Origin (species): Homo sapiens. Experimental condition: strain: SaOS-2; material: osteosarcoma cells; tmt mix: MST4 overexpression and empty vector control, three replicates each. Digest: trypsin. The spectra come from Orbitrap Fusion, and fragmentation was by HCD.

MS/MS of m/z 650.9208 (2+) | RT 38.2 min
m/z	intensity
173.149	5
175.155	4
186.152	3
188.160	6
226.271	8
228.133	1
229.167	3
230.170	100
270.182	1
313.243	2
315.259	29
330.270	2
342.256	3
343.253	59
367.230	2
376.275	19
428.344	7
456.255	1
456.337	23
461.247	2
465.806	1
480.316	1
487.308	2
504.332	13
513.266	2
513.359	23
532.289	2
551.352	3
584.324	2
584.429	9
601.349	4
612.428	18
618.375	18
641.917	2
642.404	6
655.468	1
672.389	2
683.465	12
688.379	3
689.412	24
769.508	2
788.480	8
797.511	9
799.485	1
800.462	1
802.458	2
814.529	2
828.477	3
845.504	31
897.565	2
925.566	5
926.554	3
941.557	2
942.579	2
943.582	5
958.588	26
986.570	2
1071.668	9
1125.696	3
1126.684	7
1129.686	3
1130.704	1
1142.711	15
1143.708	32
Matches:
1) (tmt)-LIGVANQK(tmt) (0.99)
Modifications: a TMT 6/10/11-plex tag on the N-terminus and a TMT 6/10/11-plex tag on K8
Molecular formula: C53[13C]8H107N13[15N]2O15
Explained intensity: 76%
Backbone bonds with an ion: 7 of 7
Organism: Homo sapiens
Measured neutral mass: 1299.827 Da
Fragment annotation:
y1 +K(tmt): 376.275
y2 +Q: 504.332
y3 +N: 618.375
y4 +A: 689.412
y5 +V: 788.480
y6 +G: 845.504
y7 +I: 958.588
b1 +(tmt)-L: 343.253
b2 +I: 456.337
b3 +G: 513.359
b4 +V: 612.428
b5 +A: 683.465
b6 +N: 797.511
b7 +Q: 925.566
y2-NH3: 487.308
y3-NH3: 601.349
y4-NH3: 672.389
y6-NH3: 828.477
y7-NH3: 941.557
a1: 315.259
a2: 428.344
a4: 584.429
a5: 655.468
a6: 769.508
a7: 897.565
p-H2O 2+: 641.917
p-NH3 2+: 642.404
GVA internal: 228.133
IGV internal: 270.182
whole tag: 230.170